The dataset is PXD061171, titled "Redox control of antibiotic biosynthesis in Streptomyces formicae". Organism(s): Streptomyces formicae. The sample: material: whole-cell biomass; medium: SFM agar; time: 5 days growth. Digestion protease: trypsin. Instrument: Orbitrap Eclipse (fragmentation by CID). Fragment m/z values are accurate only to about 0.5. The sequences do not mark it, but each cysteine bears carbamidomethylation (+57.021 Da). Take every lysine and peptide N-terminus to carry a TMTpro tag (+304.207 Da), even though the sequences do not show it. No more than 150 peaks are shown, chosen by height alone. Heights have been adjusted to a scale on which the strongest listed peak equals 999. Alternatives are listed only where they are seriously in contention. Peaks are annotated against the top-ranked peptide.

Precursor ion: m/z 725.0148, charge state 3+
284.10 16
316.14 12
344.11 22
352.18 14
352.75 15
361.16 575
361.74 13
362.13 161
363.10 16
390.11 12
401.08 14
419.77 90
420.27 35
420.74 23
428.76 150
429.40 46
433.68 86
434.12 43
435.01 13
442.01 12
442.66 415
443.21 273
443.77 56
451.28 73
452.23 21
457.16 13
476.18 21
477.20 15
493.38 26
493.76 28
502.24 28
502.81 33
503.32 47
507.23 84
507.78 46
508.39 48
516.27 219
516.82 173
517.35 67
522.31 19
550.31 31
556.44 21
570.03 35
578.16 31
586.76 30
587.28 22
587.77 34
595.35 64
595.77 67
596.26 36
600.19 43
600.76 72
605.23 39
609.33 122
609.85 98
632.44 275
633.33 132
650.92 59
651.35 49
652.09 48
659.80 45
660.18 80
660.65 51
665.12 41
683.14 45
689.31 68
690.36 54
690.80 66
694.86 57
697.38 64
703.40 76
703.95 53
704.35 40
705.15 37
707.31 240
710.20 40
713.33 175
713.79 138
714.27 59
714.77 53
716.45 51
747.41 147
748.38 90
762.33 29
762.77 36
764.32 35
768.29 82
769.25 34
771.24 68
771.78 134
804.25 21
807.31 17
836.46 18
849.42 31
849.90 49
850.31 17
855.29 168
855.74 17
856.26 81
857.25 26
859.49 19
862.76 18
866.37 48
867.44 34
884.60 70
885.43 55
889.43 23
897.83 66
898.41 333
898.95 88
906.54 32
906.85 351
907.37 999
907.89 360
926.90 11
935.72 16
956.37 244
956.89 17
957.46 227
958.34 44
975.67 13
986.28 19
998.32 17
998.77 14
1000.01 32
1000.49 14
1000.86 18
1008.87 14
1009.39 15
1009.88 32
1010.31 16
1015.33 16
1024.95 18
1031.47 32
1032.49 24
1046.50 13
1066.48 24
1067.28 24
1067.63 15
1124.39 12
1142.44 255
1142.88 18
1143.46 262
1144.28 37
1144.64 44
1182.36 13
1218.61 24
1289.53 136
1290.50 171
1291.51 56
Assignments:
361.16 y2
476.18 y3
605.23 y4
768.29 y5
855.29 y6
956.37 y7
1142.44 y8
1289.53 y9
713.79 y10^2
771.78 y11^2
632.44 b3
747.41 b4
442.66 b5^2
1031.47 b6
516.27 b6^2
609.33 b7^2
660.18 b8^2
849.42 b11^2
907.37 b12^2
344.11 y2-NH3
898.41 b12-H2O^2 or b12-NH3^2
633.33 b3 M+1
748.38 b4 M+1
769.25 y5 M+1
1032.49 b6 M+1
Putative IDs:
* LVDN[Deamidated]HFWTSYEDWR 98%
Molecular formula: C95[13C]7H138N22[15N]2O29 | Precursor error: -0.5 ppm | Share of listed intensity explained: 41% | Bonds covered: 10 of 13 | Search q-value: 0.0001 | Source protein: Peptidase C39-like domain-containing protein (KY5_1182c, A0A291Q361)